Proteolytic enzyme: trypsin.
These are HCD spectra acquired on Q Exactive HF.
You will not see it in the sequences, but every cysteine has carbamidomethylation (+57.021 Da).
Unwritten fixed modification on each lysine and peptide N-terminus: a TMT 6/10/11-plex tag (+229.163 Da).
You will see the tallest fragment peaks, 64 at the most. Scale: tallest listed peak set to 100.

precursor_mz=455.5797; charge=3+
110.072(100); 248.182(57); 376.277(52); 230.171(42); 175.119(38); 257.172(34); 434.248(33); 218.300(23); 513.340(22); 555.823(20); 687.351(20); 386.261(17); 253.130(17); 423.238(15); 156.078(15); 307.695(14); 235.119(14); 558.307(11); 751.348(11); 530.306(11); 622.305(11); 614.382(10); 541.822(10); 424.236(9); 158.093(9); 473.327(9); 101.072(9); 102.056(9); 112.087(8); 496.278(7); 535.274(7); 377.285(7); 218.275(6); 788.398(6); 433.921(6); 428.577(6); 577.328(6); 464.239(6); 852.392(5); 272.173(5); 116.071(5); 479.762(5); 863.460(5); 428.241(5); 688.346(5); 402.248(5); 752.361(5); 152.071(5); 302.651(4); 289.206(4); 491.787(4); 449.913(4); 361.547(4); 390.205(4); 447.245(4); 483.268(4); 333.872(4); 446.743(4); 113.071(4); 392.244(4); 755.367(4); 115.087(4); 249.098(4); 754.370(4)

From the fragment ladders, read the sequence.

A neutral mass of 1363.717 Da follows from the precursor at m/z 455.5797 with charge 3+.

y ions in order from the C-terminus, measured from water plus a proton (19.018):
y1 376.277: +357.259 = K(+229.16)
y2 513.340: +137.063 = H
y3 614.382: +101.042 = T
Whole peptide (MH+) minus the last y ion: 750.34 = a gap, left open

b ladder from the N-terminus, baseline proton = 1.007:
b2 464.239: +463.232 = a mass that would fit M(+15.99) + S, after taking off the terminal +229.16
b3 535.274: +71.035 = A
b4 622.305: +87.031 = S
b5 751.348: +129.043 = E
b6 852.392: +101.044 = T
Remainder from the last b ion to MH+ minus water: 494.32 = a mass that would fit H + K(+229.16)

These steps get as far as [gap 463.232]ASETHK, leaving the gaps open.

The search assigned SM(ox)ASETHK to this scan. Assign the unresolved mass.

The gap of 463.232 is (tmt)-SM(ox), calculated 463.230.
The whole peptide comes to 1363.717 Da, against 1363.717 measured.

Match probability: 0.98
Ions assigned: y1 at 376.277; y2 at 513.340; y2(2+) at 257.172; y3 at 614.382; y3(2+) at 307.695; b2 at 464.239; b3 at 535.274; b4 at 622.305; b5 at 751.348; b6 at 852.392; b4-CH4SO at 558.307; b5-CH4SO at 687.351; b6-CH4SO at 788.398; a1 at 289.206; precursor-CH4SO(3+) at 434.248; precursor-NH3(3+) at 449.913; imm E at 102.056; imm H at 110.072; intact tag at 230.171